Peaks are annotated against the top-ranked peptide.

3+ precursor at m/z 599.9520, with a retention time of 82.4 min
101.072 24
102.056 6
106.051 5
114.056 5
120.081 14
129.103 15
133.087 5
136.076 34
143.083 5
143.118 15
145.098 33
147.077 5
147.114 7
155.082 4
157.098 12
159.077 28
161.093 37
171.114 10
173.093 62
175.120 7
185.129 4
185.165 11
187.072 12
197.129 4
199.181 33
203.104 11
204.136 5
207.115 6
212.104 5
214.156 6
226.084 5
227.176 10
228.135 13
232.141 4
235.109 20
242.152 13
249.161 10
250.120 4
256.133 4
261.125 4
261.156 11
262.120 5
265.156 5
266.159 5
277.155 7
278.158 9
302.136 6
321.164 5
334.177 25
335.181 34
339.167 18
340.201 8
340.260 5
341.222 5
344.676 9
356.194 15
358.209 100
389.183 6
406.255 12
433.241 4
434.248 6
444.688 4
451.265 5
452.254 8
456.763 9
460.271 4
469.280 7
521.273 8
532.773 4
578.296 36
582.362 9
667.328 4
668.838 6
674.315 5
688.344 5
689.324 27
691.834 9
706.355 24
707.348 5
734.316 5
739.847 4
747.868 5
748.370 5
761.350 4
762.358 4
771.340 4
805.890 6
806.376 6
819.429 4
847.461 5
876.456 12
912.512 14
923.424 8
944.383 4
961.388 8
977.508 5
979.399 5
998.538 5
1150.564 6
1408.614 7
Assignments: 147.114 (y1); 204.136 (y2); 261.156 (y3); 358.209 (y4); 521.273 (y5); 578.296 (y6); 706.355 (y7); 819.429 (y8); 876.456 (y9); 977.508 (y10); 532.773 (y11^2); 691.834 (y14^2); 173.093 (b2); 302.136 (b3); 734.316 (b7); 129.103 (y1-H2O); 340.201 (y4-H2O); 689.324 (y7-NH3); 739.847 (y15-H2O^2); 155.082 (b2-H2O); 145.098 (a2); 212.104 (internal PGG); 356.194 (internal GLQG); 101.072 (Q immonium); 102.056 (E immonium); 120.081 (F immonium); 136.076 (Y immonium)
Top hit: TAENFGNSTGLQGYPGGK (confidence 99%)
Modifications: none; Chemical formula: C77H116N22O28; Mass error: +0.7 ppm; Intensity explained: 43%; Backbone bonds with an ion: 14 of 17; From protein: Chlorophyll a-b binding protein, chloroplastic (AXG93_3457s1140, A0A176VZD6); Species: Marchantia polymorpha; Neutral mass: 1796.834 Da; Order taken from the database: T1-A2, F5-N7

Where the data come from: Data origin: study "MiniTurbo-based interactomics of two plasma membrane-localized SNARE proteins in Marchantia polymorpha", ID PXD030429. The biological material was derived from Marchantia polymorpha. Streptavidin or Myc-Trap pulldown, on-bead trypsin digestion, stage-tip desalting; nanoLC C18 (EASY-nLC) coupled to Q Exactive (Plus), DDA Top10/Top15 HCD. The proteins underwent trypsin digestion. How were the spectra acquired? On Q Exactive, using HCD.